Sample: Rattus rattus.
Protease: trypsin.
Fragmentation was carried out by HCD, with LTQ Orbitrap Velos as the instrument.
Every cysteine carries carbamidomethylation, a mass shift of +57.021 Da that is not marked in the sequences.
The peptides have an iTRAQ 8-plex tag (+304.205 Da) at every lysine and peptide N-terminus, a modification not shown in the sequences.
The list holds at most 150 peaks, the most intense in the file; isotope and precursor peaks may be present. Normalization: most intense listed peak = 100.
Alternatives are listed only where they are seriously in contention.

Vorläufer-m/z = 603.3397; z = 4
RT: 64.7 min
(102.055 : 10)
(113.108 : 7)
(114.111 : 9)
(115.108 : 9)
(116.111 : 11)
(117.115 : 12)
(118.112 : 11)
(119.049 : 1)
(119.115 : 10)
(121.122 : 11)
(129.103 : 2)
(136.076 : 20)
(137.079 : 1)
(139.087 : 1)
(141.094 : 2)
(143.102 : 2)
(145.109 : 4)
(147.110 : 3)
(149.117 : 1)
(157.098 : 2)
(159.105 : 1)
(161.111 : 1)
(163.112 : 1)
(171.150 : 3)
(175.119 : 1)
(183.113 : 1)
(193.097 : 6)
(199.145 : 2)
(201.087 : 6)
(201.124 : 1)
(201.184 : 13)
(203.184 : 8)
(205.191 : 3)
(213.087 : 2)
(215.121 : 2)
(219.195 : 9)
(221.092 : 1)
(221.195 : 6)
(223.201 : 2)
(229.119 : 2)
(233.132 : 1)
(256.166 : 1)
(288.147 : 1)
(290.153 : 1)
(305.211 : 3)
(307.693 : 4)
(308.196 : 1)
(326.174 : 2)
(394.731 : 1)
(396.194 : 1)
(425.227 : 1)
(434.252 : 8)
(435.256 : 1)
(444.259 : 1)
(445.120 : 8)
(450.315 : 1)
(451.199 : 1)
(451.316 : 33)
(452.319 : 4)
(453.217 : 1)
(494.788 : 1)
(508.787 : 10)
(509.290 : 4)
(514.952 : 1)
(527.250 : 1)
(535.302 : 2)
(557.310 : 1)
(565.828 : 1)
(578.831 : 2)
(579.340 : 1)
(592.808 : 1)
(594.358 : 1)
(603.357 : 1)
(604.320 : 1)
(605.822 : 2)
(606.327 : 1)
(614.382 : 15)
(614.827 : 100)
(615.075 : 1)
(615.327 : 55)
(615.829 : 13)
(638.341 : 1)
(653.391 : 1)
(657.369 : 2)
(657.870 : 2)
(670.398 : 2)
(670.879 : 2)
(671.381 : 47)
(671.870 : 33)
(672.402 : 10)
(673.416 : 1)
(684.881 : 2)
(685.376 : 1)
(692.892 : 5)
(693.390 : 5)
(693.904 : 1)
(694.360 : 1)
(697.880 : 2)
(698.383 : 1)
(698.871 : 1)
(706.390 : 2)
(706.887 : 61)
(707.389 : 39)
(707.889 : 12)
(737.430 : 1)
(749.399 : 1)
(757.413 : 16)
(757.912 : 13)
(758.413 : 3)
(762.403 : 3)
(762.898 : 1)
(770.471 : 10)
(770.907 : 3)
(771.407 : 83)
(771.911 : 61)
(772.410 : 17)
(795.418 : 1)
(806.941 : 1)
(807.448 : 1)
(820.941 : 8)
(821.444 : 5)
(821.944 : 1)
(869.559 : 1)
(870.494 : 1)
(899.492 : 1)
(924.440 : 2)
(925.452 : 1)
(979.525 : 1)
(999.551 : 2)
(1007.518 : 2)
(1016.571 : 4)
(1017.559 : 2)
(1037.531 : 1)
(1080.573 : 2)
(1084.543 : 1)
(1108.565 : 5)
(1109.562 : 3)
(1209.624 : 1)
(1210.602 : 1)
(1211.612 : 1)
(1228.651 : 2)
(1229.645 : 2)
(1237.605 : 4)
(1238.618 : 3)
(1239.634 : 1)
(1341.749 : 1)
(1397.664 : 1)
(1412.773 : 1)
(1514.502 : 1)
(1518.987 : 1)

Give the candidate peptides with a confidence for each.
- ETPRVEPDLAEVVGYK [very strong]

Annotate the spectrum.
102.055 (immonium E) | 113.108 (reporter) | 114.111 (reporter) | 115.108 (reporter) | 116.111 (reporter) | 117.115 (reporter) | 118.112 (reporter) | 119.115 (reporter) | 121.122 (reporter) | 129.103 (int. VG-CO) | 136.076 (immonium Y) | 137.079 (immonium Y+i) | 157.098 (int. VG) | 171.150 (int. VV-CO) | 193.097 (int. GY-CO) | 199.145 (int. VV) | 201.087 (int. AE) | 201.124 (int. VE-CO) | 213.087 (int. PD) | 221.092 (int. GY) | 229.119 (int. VE) | 256.166 (int. VVG) | 305.211 (whole tag) | 307.693 (y2^2) | 308.196 (y2^2+i) | 326.174 (int. VEP) | 394.731 (b4^2) | 434.252 (b1) | 435.256 (b1+i) | 444.259 (b5^2) | 451.316 (y1) | 452.319 (y1+i) | 508.787 (b6^2) | 509.290 (b6^2+i) | 535.302 (b2) | 557.310 (b7^2) | 605.822 (b8-H2O^2) | 606.327 (b8-H2O^2+i) | 614.382 (y2) | 614.827 (b8^2) | 615.327 (b8^2+i) | 615.829 (b8^2+2i) | 653.391 (y3-H2O) | 694.360 (int. PRVEPD) | 706.887 (b10^2) | 707.389 (b10^2+i) | 707.889 (b10^2+2i) | 770.471 (y4) | 771.407 (b11^2) | 771.911 (b11^2+i) | 772.410 (b11^2+2i) | 820.941 (b12^2) | 821.444 (b12^2+i) | 821.944 (b12^2+2i) | 999.551 (b6-NH3) | 1016.571 (b6) | 1017.559 (b6+i) | 1228.651 (b8) | 1229.645 (b8+i) | 1412.773 (b10)

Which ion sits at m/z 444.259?
Peak m/z 444.259 -> b5^2: the first 5 residues (ETPRV), charge 2+.

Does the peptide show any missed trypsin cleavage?
1 in total, after R4.

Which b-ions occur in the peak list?
b1, b2, b4, b5, b6, b7, b8, b10, b11 and b12.